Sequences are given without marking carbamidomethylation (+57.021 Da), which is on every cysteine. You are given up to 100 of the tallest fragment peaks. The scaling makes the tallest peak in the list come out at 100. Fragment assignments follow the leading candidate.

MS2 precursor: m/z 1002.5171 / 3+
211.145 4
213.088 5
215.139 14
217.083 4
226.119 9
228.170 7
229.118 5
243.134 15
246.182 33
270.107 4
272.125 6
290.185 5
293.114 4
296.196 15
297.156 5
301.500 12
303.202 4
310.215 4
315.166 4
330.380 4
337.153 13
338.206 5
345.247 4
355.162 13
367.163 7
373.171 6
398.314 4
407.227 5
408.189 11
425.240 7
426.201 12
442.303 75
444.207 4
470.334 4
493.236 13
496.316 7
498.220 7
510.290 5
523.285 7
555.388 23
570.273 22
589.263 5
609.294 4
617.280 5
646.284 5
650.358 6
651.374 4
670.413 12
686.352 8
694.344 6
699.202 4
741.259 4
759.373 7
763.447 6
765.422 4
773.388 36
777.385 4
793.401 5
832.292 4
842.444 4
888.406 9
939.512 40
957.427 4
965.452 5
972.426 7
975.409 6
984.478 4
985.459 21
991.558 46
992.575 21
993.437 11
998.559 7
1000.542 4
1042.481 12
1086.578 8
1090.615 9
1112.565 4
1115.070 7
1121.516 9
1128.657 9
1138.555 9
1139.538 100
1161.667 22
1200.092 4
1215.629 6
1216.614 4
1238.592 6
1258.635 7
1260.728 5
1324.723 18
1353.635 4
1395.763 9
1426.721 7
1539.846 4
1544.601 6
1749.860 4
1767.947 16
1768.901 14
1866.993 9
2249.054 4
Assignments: 246.182 = y2 +VK; 303.202 = y3 +G; 523.285 = y5 +GY; 686.352 = y6 +Y; 773.388 = y7 +S; 888.406 = y8 +N[+0.9840]; 985.459 = y9 +P; 493.236 = y9 2+; 1042.481 = y10 +G; 1139.538 = y11 +P; 570.273 = y11 2+; 1238.592 = y12 +V; 1353.635 = y13 +D; 1115.070 = y21 2+; 272.125 = b3 +EAA; 373.171 = b4 +T; 444.207 = b5 +A; 777.385 = b8 +YGL; 1258.635 = b12; 1426.721 = b14 +PA; 1539.846 = b15 +L; 1767.947 = b17 +LD; 1866.993 = b18 +V; 228.170 = y2-H2O; 1121.516 = y11-H2O; 355.162 = b4-H2O; 426.201 = b5-H2O; 589.263 = b6-H2O; 646.284 = b7-H2O; 759.373 = b8-H2O; 270.107 = int. GPN[+0.9840]; 315.166 = int. AATA; 367.163 = int. PGPN[+0.9840]; 425.240 = int. LDVP; 510.290 = int. PALLD; 650.358 = int. PLRDPA
Top hit: EAATAYGLPLRDPALLDVPGPN[+0.9840]SYGYGVK, very strong
Chemical formula: C137H209N33O43
Calculated mass: 3004.5182 Da
Mass error: +3.7 ppm
Explained intensity: 41%
Bonds covered: 18 of 28
Neutral mass: 3004.529 Da
Residues whose order the peaks leave open: E1-A3, Y6-L8, P9-D12, P13-A14, G25-Y26, V28-K29

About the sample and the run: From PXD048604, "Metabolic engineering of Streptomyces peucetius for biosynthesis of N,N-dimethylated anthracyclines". The sample was obtained from Streptomyces peucetius subsp. caesius. Digested with trypsin. Instrument: Q Exactive HF (fragmentation by HCD).